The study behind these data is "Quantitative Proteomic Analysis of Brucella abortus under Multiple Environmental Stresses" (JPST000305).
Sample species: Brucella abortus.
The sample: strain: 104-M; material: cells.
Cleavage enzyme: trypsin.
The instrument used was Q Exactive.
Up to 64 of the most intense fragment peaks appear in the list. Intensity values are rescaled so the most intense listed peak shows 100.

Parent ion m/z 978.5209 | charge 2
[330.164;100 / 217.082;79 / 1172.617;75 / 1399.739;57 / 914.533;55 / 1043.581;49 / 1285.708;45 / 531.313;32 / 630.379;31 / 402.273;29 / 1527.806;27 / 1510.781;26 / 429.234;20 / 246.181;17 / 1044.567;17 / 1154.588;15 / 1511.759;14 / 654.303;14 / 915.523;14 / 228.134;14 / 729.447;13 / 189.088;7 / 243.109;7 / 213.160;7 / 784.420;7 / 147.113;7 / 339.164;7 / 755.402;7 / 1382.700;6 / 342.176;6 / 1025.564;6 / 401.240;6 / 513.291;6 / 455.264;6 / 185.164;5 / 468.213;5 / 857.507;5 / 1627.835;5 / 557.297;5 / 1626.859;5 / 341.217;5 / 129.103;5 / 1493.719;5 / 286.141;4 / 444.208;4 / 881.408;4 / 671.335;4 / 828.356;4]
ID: SEIVQNLEEGQVVEGVVK
P(correct): 0.99
Formula: C84H142N22O31 | Theoretical neutral mass: 1955.0211 Da | Mass error: +3.1 ppm | Intensity explained: 91% | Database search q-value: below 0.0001 | Protein match: 30S ribosomal protein S1 (rpsA, Q57FY6) | Order not shown by the fragments: S1-E2, G15-V16
Fragment annotation: b3+ at 330.16 | b2+ at 217.08 | y11+ at 1172.62 | y13+ at 1399.74 | y9+ at 914.53 | y10+ at 1043.58 | y12+ at 1285.71 | y5+ at 531.31 | y6+ at 630.38 | y4+ at 402.27 | y14+ at 1527.81 | y14-NH3+ at 1510.78 | b4+ at 429.23 | y2+ at 246.18 | y11-H2O+ at 1154.59 | b6-NH3+ at 654.30 | int VQ at 228.13 | y7+ at 729.45 | a2+ at 189.09 | int QN at 243.11 | int IV at 213.16 | b7+ at 784.42 | y1+ at 147.11 | y14-H2O++ at 755.40 | y13-NH3+ at 1382.70 | int VQN at 342.18 | y10-H2O+ at 1025.56 | a4+ at 401.24 | y10-H2O++ at 513.29 | int IVQN at 455.26 | int IV-CO at 185.16 | y8+ at 857.51 | b5+ at 557.30 | y15+ at 1626.86 | int IVQ at 341.22 | y1-H2O+ at 129.10 | int VEG at 286.14 | b6+ at 671.34